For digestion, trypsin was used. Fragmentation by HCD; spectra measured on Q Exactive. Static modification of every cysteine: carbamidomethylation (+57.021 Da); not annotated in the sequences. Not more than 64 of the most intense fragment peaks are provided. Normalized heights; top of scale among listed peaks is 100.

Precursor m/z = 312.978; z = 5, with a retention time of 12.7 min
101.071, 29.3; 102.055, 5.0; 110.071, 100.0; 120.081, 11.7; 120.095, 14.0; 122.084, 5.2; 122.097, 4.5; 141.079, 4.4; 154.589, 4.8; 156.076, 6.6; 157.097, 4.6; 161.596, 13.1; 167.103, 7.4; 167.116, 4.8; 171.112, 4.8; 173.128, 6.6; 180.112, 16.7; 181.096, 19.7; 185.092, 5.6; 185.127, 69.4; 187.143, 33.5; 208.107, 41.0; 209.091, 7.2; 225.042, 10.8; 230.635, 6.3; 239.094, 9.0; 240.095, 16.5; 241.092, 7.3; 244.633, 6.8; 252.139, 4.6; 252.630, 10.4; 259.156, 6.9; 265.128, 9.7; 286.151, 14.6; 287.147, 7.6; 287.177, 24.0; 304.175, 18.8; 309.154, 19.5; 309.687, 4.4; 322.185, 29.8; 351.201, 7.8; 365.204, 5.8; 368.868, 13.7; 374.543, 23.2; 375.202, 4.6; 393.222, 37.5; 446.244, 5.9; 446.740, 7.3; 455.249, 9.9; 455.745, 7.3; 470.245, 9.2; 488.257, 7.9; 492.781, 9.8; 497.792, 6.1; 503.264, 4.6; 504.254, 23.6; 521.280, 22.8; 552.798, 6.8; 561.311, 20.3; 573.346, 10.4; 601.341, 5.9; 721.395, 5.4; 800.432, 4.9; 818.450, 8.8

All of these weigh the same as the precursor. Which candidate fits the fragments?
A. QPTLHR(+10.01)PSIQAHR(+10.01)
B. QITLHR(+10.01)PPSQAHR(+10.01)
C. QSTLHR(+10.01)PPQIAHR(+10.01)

Answer: A (QPTLHR(+10.01)PSIQAHR(+10.01)).

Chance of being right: 99%
What each peak is: 101.07 [a1], 110.07 [Imm-H], 157.10 [int(PS-CO)], 161.60 [y2++], 167.12 [y1-H2O], 185.09 [int(PS)], 185.13 [y1], 208.11 [b2-H2O], 209.09 [b2-NH3], 252.63 [y4-NH3++], 304.18 [y2-H2O], 309.15 [b3-H2O], 322.19 [y2], 351.20 [int(R(+10.01)PS)], 374.54 [y9+++], 393.22 [y3], 455.25 [b8-H2O++], 455.75 [b8-NH3++], 488.26 [int(HR(+10.01)PS)], 492.78 [y8++], 504.25 [y4-NH3], 521.28 [y4], 552.80 [y9-NH3++], 561.31 [y9++], 721.40 [y6], 800.43 [y7-H2O], 818.45 [y7]